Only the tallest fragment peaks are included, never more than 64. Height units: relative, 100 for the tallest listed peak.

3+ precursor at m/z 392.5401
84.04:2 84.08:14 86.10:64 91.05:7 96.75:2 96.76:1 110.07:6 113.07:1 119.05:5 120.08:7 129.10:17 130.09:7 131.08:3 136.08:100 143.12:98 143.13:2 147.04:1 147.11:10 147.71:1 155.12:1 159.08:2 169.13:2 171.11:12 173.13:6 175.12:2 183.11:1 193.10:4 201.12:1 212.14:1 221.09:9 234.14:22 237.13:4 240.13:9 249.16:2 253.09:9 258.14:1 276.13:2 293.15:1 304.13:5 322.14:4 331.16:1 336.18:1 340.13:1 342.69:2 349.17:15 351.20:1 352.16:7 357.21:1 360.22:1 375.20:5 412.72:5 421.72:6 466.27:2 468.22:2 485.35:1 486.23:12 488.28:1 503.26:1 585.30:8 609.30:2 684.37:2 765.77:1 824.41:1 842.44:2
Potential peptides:
  GLYGTVVHN(deam)SK | almost certain, 99%
Modified residues: deamidation on N9
Explained intensity: 89%
Order taken from the database: G1-L2, G4-T5
Fragment ions: y1+ +K at 147.11, y2+ +S at 234.14, y3+ +N(deam) at 349.17, y4+ +H at 486.23, y5+ +V at 585.30, y5++ at 293.15, y6+ +V at 684.37, y6++ at 342.69, y8+ +GT at 842.44, y8++ at 421.72, y9++ +Y at 503.26, b2+ +GL at 171.11, y1-H2O+ at 129.10, y1-NH3+ at 130.09, y3-H2O+ at 331.16, y4-H2O+ at 468.22, y8-H2O++ at 412.72, a2+ at 143.12, int GT-CO at 131.08, int GT at 159.08, int TV-CO at 173.13, int TV-H2O at 183.11, int YG-CO at 193.10, int TV at 201.12, int YG at 221.09, int VH at 237.13, int GTV-H2O at 240.13, int HN(deam) at 253.09, int GTV at 258.14, int YGT-H2O at 304.13, int YGT at 322.14, int VHN(deam) at 352.16, int GTVV at 357.21, immonium K-NH3 at 84.08, immonium L/I at 86.10, immonium H at 110.07, immonium Y at 136.08

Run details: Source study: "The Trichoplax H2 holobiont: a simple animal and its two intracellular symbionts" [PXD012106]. Sample species: Trichoplax sp. H2. Recorded for this sample: material: whole animals. Proteins were cut into peptides with trypsin. Acquired on Q Exactive with HCD.